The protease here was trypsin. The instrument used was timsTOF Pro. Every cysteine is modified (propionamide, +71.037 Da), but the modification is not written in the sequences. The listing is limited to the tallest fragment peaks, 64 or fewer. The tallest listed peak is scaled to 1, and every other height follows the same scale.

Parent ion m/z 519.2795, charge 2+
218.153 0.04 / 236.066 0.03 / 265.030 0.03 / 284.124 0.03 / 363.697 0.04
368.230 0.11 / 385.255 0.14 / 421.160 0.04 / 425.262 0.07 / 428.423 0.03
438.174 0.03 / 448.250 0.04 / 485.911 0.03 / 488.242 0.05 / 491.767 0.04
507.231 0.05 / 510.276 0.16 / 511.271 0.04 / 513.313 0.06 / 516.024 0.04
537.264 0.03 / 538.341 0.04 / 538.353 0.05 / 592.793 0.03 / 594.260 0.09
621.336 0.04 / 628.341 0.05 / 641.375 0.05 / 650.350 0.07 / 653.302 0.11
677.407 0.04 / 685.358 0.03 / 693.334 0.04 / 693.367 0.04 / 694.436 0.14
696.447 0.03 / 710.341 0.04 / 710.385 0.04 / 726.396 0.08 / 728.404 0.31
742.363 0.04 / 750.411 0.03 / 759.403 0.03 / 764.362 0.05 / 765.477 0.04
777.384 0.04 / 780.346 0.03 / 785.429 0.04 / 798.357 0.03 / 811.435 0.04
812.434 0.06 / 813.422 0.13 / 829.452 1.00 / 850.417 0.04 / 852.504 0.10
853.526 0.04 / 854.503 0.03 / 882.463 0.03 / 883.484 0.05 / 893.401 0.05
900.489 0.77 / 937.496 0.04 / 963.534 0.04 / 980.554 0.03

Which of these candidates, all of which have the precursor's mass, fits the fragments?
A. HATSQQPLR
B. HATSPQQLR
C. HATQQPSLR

Chosen: A (HATSQQPLR). Counting the matched b and y ions gives 7 for A, 4 for B and 3 for C.

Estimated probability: 99%
Peak labels:
385.255	y3+
513.313	y4+
641.375	y5+
728.404	y6+
829.452	y7+
900.489	y8+
653.302	b6+
368.230	y3-NH3+
710.385	y6-H2O+
811.435	y7-H2O+
812.434	y7-NH3+
507.231	b5-H2O+
510.276	p-H2O++